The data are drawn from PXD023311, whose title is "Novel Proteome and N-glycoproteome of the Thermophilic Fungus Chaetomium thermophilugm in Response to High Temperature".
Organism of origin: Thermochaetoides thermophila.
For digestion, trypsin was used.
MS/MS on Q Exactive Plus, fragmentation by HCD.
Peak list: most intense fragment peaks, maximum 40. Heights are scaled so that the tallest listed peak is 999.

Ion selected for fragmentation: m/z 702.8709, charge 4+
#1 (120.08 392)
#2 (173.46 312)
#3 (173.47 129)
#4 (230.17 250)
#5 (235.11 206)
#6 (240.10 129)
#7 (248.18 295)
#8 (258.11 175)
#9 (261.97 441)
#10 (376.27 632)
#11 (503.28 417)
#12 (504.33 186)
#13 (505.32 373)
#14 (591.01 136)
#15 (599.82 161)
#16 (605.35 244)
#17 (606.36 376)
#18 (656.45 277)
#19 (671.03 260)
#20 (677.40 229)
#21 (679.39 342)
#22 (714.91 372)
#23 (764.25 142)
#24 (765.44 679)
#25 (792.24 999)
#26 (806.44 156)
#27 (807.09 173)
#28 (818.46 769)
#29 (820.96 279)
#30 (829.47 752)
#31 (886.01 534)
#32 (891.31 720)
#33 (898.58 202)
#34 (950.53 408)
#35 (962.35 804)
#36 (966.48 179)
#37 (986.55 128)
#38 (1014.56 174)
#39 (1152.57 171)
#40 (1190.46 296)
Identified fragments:
376.27 y(1) +K(+229.16)
505.32 y(2) +E
606.36 y(3) +T
677.40 y(4) +A
806.44 y(5) +E
966.48 y(6) +C(+57.02)
1152.57 y(8) +SV
605.35 b(3) +(+229.16)-FEV
818.46 b(5) +VN
986.55 b(7) +PA
120.08 immonium F
230.17 cleaved tag
Peptide call: (+229.16)-FEVVNPATEEVIVSVC(+57.02)EATEK(+229.16)
Posterior probability: 0.99
Other possibilities: none found
PTMs: a TMT 6/10/11-plex tag on the N-terminus, carbamidomethylation on C16 and a TMT 6/10/11-plex tag on K21; Chemical formula: C118[13C]8H204N26[15N]2O41S; Protein's organism: Chaetomium thermophilum; Order not fixed by the main ion series: F1-V3, V4-N5, P6-A7, T8-V13, S14-V15